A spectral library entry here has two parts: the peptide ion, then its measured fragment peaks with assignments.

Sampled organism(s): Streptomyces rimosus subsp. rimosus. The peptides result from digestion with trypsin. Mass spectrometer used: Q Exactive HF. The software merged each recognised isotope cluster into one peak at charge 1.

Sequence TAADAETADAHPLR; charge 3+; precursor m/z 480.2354
101.072 | 131
102.056 | 78 <immonium E>
110.072 | 246 <immonium H>
115.087 | 66
120.081 | 103
129.103 | 147
130.087 | 90
136.076 | 40
141.067 | 49
143.082 | 43
145.098 | 748 <a2>
147.113 | 210
155.082 | 44 <b2-H2O>
156.077 | 54
157.134 | 125
159.077 | 148
169.134 | 195
171.113 | 31
173.093 | 494 <b2>
175.087 | 119
175.120 | 188 <y1>
183.077 | 33
185.129 | 62
187.072 | 196
197.129 | 121
201.088 | 75
213.088 | 34
226.119 | 116 <b3-H2O>
234.146 | 46
239.115 | 34
255.146 | 94
258.109 | 123 <int AAD>
266.113 | 42
267.110 | 154
284.125 | 49
306.161 | 147
316.115 | 42 <int DAE>
325.189 | 85
326.172 | 50
333.192 | 117
334.155 | 133
337.188 | 51
349.172 | 46
366.179 | 89
367.180 | 234
385.257 | 376 <y3>
399.152 | 37
522.317 | 115 <y4>
593.354 | 241 <y5>
600.348 | 125
708.381 | 238 <y6>
779.419 | 251 <y7>
845.444 | 34
880.467 | 444 <y8>
899.490 | 37
959.513 | 1000
979.510 | 43
996.537 | 327
1009.508 | 130 <y9>
1080.555 | 75 <y10>
1097.586 | 50
1237.634 | 35
1255.655 | 223
1307.649 | 51
Assignment confidence: confident, 99%

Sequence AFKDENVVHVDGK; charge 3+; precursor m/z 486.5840
102.056 | 76 <immonium E>
110.072 | 383 <immonium H>
112.088 | 71
115.087 | 50
117.102 | 59
120.081 | 539 <immonium F>
129.103 | 1000 <y1-H2O>
130.087 | 206 <y1-NH3>
133.044 | 82
136.076 | 83
147.113 | 599 <y1>
158.093 | 117
175.120 | 462
183.114 | 97
186.124 | 71 <y2-H2O>
191.084 | 81
191.118 | 296 <a2>
198.088 | 58
201.124 | 47
204.135 | 328 <y2>
209.141 | 77
211.109 | 104
212.104 | 65
217.083 | 48
218.151 | 101
219.113 | 44 <b2>
226.119 | 47
228.135 | 161
232.141 | 144
237.136 | 106
240.135 | 96
255.145 | 68
258.145 | 190
262.087 | 83
272.173 | 56
274.188 | 641
276.154 | 113
278.149 | 63 <y5++>
317.220 | 53
319.163 | 154 <y3>
352.161 | 91 <int HVD>
371.242 | 110
374.168 | 45
404.189 | 48
418.232 | 120 <y4>
442.280 | 48
451.230 | 87 <int VHVD>
458.274 | 156
468.245 | 131
469.234 | 96
533.238 | 66
548.309 | 66
555.289 | 276 <y5>
620.317 | 56 <y11++>
632.298 | 97
654.360 | 106 <y6>
681.364 | 82
705.319 | 68 <b6>
745.388 | 266
793.393 | 49
804.394 | 80 <b7>
822.417 | 44
857.409 | 184
908.404 | 43
Assignment confidence: confident, 99%

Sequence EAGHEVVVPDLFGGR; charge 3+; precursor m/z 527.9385
110.072 | 167 <immonium H>
120.081 | 146 <immonium F>
129.103 | 118
130.087 | 58
136.076 | 621
147.113 | 76
155.082 | 63
157.134 | 47
159.091 | 49
169.134 | 45
173.057 | 45
175.120 | 314 <y1>
183.113 | 119
183.150 | 63
185.093 | 58
185.129 | 46
197.129 | 306
201.124 | 95
211.145 | 48
213.088 | 129
217.134 | 119
225.124 | 164
227.103 | 42
229.118 | 107
244.130 | 65
245.130 | 112
249.161 | 418
273.120 | 42
277.156 | 80
290.146 | 134
300.156 | 47
326.172 | 88 <int PDL>
349.209 | 65
354.167 | 252
358.214 | 76
389.230 | 100
403.232 | 128
420.248 | 91
425.242 | 52 <int VPDL>
436.232 | 135 <y4>
453.238 | 55
474.269 | 410
506.199 | 68 <b5-H2O>
524.211 | 53 <b5>
533.332 | 236
549.316 | 206 <y5>
585.299 | 119
603.312 | 639
605.270 | 107 <b6-H2O>
623.281 | 139 <b6>
629.402 | 52
664.345 | 144 <y6>
680.401 | 69
681.404 | 174
686.423 | 192
702.380 | 210
704.333 | 58 <b7-H2O>
722.349 | 186 <b7>
761.396 | 377 <y7>
777.453 | 138
778.456 | 834
783.475 | 1000
813.408 | 54
831.425 | 47
Assignment confidence: confident, 99%

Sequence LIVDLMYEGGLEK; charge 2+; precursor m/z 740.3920
159.091 | 122
169.134 | 73
171.014 | 190
171.149 | 53
173.128 | 84
175.118 | 155
183.113 | 54
185.129 | 78
185.164 | 122 <int IV-CO>
187.144 | 84
191.078 | 60
191.096 | 72
197.129 | 106
199.181 | 1000 <a2>
201.123 | 171 <int DL-CO>
213.159 | 66 <int IV>
215.103 | 53 <int VD>
215.140 | 72 <int LE-CO>
226.119 | 72
227.103 | 74
227.176 | 612 <b2>
228.135 | 81 <int GGL>
229.002 | 158
229.117 | 149 <int DL>
235.144 | 75
243.133 | 91 <int LE>
247.013 | 51
249.124 | 84
249.159 | 50
263.138 | 75
268.978 | 118
288.203 | 129
299.063 | 109
327.272 | 48
328.187 | 197 <int IVD>
341.146 | 63
341.253 | 65
342.205 | 64
346.139 | 88
359.028 | 107
440.214 | 127
441.272 | 140 <b4>
446.262 | 77 <y4>
455.288 | 52
456.228 | 50
503.284 | 214 <y5>
632.328 | 190 <y6>
654.427 | 53
687.402 | 65
721.631 | 64
722.626 | 73
771.340 | 121
774.405 | 75
795.390 | 443 <y7>
859.522 | 62
887.373 | 71
889.428 | 223
926.426 | 551 <y8>
1002.518 | 116
1039.515 | 247 <y9>
1089.519 | 50
1104.587 | 59
1154.543 | 621 <y10>
1253.611 | 819 <y11>
Assignment confidence: confident, 99%

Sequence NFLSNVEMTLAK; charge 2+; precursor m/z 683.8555
101.071 | 22
102.056 | 26 <immonium E>
110.072 | 28
120.081 | 382 <immonium F>
129.103 | 59 <y1-H2O>
130.066 | 100
130.087 | 42 <y1-NH3>
136.076 | 122
147.113 | 74 <y1>
175.087 | 82
175.119 | 38
201.124 | 32 <y2-NH3>
202.083 | 40 <int SN>
215.139 | 21 <int TL>
217.098 | 157
218.151 | 100 <y2>
233.165 | 47 <int FL-CO>
234.124 | 1000 <a2>
245.093 | 40 <b2-NH3>
261.161 | 20 <int FL>
262.119 | 406 <b2>
301.152 | 34 <int SNV>
315.167 | 26 <int LSN>
316.167 | 102
330.182 | 21
331.235 | 84 <y3>
343.162 | 30 <int NVE>
344.128 | 30 <int EMT-H2O>
357.193 | 71 <b3-H2O>
358.177 | 72 <b3-NH3>
362.139 | 29 <int EMT>
373.220 | 76
375.204 | 273 <b3>
417.216 | 29 <int MTLA>
430.195 | 60 <int SNVE>
432.283 | 120 <y4>
444.223 | 21 <b4-H2O>
502.263 | 50
543.288 | 27
563.324 | 134 <y5>
615.349 | 76
626.327 | 20
644.267 | 36
645.253 | 22
662.281 | 42
674.350 | 37 <y6-H2O>
692.366 | 189 <y6>
728.433 | 51
757.356 | 44
758.346 | 26
775.367 | 31
791.436 | 97 <y7>
856.492 | 66
870.439 | 27
888.448 | 33 <y8-NH3>
900.370 | 20
905.476 | 124 <y8>
974.501 | 24 <y9-H2O>
992.510 | 468 <y9>
1088.573 | 23 <y10-NH3>
1105.594 | 282 <y10>
1262.650 | 62
1315.641 | 21
1602.759 | 21
Assignment confidence: confident, 99%